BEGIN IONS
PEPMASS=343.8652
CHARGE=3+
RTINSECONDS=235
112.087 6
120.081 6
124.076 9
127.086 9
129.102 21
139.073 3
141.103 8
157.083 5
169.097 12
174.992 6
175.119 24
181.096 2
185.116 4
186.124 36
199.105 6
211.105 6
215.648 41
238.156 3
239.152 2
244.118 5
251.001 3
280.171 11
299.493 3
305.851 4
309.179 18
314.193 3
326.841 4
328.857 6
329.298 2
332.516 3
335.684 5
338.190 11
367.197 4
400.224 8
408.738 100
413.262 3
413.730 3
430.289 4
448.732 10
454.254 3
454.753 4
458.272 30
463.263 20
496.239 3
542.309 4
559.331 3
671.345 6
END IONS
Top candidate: NVKEEVRR (high, 99%)
Calculated mass: 1028.5727 Da
Bond coverage: 5 of 7
Source protein: Fibrinogen beta chain (LOC106590856, A0A1S3QC25)
Residues: 118-125
Protein's organism: Salmo salar
Matched peaks:
R-NH3 immonium 112.087
y1 175.119
a2 186.124
y3(2+) 215.648
y4(2+) 280.171
y7(3+) 305.851
y2-NH3 314.193
y5-H2O(2+) 335.684
parent-NH3(3+) 338.190
y6-NH3(2+) 400.224
y6(2+) 408.738
y3-NH3 413.262
y3 430.289
y7(2+) 458.272
y4-NH3 542.309
y4 559.331
y5-NH3 671.345

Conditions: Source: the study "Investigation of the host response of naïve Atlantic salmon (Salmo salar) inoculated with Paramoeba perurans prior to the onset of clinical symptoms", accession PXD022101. The biological material was derived from Salmo salar. Sample details: material: blood serum. Protease for the digest: trypsin. Fragmentation: HCD; instrument: Q Exactive.